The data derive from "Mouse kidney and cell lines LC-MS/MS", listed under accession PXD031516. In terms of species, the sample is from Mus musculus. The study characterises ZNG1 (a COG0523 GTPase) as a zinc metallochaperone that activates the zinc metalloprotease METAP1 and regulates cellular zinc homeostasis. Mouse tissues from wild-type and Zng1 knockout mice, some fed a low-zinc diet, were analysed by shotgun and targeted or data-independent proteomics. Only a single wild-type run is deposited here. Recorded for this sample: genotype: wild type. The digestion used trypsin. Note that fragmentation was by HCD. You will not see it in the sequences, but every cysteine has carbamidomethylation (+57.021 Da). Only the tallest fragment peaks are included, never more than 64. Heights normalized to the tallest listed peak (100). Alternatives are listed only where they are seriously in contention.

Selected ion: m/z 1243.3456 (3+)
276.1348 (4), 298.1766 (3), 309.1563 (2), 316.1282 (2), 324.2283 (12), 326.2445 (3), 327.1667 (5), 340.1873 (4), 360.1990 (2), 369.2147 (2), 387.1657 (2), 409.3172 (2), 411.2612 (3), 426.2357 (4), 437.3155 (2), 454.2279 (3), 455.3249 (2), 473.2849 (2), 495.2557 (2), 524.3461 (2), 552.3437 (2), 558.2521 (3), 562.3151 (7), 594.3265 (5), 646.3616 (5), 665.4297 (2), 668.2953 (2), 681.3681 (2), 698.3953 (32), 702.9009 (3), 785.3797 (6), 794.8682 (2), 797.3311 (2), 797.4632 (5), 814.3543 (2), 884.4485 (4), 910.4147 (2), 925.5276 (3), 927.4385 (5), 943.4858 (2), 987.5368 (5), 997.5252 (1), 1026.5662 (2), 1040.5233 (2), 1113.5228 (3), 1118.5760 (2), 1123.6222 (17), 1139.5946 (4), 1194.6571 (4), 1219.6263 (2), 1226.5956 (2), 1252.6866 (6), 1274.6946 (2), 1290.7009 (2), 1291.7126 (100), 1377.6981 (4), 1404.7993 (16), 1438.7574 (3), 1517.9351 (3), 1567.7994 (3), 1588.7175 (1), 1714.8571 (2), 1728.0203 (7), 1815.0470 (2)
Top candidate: LVLPELNSSGELWEFQASPLLLPAPTQVPQLQGR (high)
Elemental formula: C171H271N43O50
Precursor error: +4.4 ppm
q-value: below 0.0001
Protein: Coiled-coil domain-containing protein 22 (Ccdc22, Q9JIG7)
Protein positions: 169-202
Taxon: Mus musculus
Order not shown by the fragments: L1-L3, P4-E5, N7-E11, Q16-A17, P19-L21, P29-Q30, Q32-R34
Peaks accounted for: y12 (1291.7126) | y6 (698.3953) | y10 (1123.6222) | y13 (1404.7993) | internal PLL (324.2283) | y16 (1728.0203) | y10^2 (562.3151) | b12 (1252.6866) | y12^2 (646.3616) | internal PTQ (327.1667) | y7 (797.4632) | internal PAPTQV (594.3265) | b11 (1139.5946) | internal LPE (340.1873) | internal FQ (276.1348) | internal PTQV (426.2357) | y11 (1194.6571) | b14 (1567.7994) | internal SPL (298.1766) | b13 (1438.7574) | internal PELN (454.2279) | y8 (925.5276) | internal SPLL (411.2612) | b3 (326.2445) | internal ELWE (558.2521) | y13^2 (702.9009) | y12-NH3 (1274.6946) | y6-NH3 (681.3681) | y3 (360.1990) | a5 (524.3461) | internal PTQ-H2O (309.1563) | internal PLLL (437.3155) | y17 (1815.0470) | b5 (552.3437) | y9 (1026.5662) | internal PAPTQ (495.2557) | b6 (665.4297) | internal WE (316.1282) | y4 (473.2849) | b15 (1714.8571) | internal ASPL (369.2147)